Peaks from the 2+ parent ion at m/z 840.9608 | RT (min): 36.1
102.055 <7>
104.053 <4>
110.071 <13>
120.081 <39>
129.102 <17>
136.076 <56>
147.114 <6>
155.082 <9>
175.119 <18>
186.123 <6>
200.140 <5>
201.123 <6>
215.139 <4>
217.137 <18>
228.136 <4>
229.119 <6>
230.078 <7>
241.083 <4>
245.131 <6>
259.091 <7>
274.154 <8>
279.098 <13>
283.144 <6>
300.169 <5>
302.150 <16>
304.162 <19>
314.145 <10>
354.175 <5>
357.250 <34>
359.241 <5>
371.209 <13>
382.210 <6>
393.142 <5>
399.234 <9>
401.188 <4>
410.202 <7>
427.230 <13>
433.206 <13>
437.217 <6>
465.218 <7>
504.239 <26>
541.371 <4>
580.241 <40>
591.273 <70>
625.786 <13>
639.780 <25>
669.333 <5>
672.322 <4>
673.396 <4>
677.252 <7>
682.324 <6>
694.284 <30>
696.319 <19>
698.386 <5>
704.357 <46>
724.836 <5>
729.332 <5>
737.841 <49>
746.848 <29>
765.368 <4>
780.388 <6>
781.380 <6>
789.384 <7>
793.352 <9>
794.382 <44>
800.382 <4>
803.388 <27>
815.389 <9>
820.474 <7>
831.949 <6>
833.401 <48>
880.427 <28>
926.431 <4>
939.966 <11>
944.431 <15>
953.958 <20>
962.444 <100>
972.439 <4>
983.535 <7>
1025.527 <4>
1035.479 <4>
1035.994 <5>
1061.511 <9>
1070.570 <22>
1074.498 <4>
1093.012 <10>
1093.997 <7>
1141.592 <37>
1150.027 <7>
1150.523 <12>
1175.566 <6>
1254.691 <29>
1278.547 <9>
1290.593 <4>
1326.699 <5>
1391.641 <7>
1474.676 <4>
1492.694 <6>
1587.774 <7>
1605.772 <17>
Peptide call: AGANIIASYFAKDAIR, probability 0.99
Modifications: none; Explained intensity: 19%; Cleavages seen: 9 of 15; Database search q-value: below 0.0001; Source protein: Delta-aminolevulinic acid dehydratase (Celly_1559, F0R9Q1); Order not fixed by the main ion series: A1-N4, A11-D13, A14-I15
Fragment annotation:
120.081 → F immonium
136.076 → Y immonium
175.119 → y1
314.145 → b4
359.241 → y3
399.234 → a5
410.202 → b5-17
427.230 → b5
673.396 → y6
698.386 → b8
820.474 → y7
831.949 → precursor-18^2+
983.535 → y8
1070.570 → y9
1141.592 → y10
1254.691 → y11
Likely also present: MISSLHDENNHITIPGFYDNVEELSAEER, charge 4, m/z 840.65; its peaks: b2 245.131, y2 304.162, y3 433.206, y4 504.239, y5 591.273, y6 704.357, y7 833.401, y8 962.444, y9 1061.511, y11 1290.593, b12 1391.641, b13 1492.694, b14 1605.772

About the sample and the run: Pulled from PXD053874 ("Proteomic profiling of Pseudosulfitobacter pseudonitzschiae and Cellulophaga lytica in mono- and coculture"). The study covers Cellulophaga lytica and Pseudosulfitobacter pseudonitzschiae. Experimental condition: material: cells from agar colonies; medium: RMAR agar (1.2% agar). Digest: trypsin. The instrument in this experiment was Orbitrap Exploris 480; ions were fragmented by HCD.